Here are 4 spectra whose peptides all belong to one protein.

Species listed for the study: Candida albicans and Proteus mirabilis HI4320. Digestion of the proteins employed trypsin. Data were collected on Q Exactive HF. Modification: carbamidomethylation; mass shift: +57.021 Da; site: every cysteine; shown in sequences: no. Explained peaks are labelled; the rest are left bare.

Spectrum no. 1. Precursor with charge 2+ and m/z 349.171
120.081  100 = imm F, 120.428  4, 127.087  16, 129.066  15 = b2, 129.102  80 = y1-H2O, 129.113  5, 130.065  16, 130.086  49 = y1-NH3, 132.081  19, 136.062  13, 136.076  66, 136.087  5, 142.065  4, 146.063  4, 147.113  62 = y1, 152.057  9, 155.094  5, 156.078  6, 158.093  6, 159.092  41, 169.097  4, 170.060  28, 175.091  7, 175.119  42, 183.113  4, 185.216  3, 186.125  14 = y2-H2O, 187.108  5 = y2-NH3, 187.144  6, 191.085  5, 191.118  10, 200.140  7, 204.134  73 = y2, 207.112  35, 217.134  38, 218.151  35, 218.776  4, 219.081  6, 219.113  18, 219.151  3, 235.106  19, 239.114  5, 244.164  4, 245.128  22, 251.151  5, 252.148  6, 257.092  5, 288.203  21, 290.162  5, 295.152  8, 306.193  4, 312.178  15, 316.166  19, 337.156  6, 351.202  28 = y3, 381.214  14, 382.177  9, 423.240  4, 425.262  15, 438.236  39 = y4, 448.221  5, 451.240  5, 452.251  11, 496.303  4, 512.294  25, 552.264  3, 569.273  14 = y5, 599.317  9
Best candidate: GAMSFGK
Estimated confidence: 99%

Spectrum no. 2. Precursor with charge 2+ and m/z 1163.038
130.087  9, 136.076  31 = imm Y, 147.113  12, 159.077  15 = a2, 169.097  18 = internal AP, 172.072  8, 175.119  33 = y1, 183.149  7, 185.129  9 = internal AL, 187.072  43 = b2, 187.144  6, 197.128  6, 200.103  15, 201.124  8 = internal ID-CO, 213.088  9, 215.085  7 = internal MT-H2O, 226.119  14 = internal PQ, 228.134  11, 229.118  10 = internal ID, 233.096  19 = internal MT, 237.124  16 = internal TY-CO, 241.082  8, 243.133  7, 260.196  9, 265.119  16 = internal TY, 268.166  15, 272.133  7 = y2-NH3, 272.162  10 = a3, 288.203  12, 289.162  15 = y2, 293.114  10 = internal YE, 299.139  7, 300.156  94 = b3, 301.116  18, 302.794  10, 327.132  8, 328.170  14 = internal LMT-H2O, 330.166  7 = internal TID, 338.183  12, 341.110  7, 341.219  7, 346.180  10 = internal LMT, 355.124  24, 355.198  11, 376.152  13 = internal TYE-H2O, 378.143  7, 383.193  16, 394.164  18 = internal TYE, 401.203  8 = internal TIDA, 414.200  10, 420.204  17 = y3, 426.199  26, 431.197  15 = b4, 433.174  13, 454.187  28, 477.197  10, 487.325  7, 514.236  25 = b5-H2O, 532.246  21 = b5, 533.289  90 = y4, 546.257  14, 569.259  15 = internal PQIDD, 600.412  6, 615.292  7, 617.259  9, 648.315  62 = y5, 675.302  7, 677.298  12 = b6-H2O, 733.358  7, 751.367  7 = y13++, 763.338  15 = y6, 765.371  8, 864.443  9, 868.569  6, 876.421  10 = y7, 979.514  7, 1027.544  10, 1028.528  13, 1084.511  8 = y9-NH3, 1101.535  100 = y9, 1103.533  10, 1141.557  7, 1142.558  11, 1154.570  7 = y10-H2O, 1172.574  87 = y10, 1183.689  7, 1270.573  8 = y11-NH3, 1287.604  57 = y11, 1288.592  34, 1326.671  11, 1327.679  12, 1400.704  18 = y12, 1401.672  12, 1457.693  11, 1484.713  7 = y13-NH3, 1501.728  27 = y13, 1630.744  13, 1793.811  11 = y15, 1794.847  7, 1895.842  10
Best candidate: DALMTYETIDAPQIDDLMNR
Estimated confidence: 99%
Probable co-eluting peptide: GNELISHLYNPMSPAVLNLIK (2+), giving 147.113 is y1, 172.072 is b2, 260.196 is y2, 301.116 is b3, 414.200 is b4, 487.325 is y4, 600.412 is y5

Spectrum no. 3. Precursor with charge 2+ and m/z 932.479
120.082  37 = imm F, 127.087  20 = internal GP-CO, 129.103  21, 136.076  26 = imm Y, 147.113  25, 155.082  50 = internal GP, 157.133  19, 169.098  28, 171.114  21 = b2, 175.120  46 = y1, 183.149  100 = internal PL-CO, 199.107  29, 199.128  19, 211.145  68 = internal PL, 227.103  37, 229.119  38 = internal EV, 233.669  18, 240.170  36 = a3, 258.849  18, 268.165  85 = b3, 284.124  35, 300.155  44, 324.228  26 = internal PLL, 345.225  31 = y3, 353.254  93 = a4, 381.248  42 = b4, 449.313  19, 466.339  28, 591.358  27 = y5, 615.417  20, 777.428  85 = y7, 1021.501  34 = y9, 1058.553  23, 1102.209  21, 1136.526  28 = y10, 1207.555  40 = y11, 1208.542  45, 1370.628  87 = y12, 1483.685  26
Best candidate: LGPLLYADEDGEVFLGR
Estimated confidence: 99%

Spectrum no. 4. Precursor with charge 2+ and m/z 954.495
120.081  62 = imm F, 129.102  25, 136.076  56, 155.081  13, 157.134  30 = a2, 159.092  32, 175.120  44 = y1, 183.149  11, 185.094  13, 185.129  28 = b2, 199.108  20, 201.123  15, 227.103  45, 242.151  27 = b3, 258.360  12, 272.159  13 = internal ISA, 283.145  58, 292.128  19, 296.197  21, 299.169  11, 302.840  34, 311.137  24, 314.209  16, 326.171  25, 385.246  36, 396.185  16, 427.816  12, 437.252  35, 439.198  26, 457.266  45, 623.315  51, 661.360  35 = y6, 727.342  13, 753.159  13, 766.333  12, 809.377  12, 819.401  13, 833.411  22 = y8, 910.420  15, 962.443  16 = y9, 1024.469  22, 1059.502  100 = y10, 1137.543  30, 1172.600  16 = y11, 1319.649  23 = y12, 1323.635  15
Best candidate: ALGVTFFLPEGDQISASR
Estimated confidence: 99%
Probable co-eluting peptide: FYQFWINTADADVYR (2+), giving 311.137 is b2, 437.252 is y3, 439.198 is b3, 623.315 is y5, 809.377 is y7, 910.420 is y8, 1024.469 is y9, 1323.635 is y11

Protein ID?
ATP-dependent zinc metalloprotease FtsH (ftsH, B4F2B3, Proteus mirabilis).

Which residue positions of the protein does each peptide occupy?
GAMSFGK (130-136), ALGVTFFLPEGDQISASR (442-459), LGPLLYADEDGEVFLGR (513-529), DALMTYETIDAPQIDDLMNR (576-595).

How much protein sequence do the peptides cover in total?
The protein has 646 residues and they cover 62 of them (10%).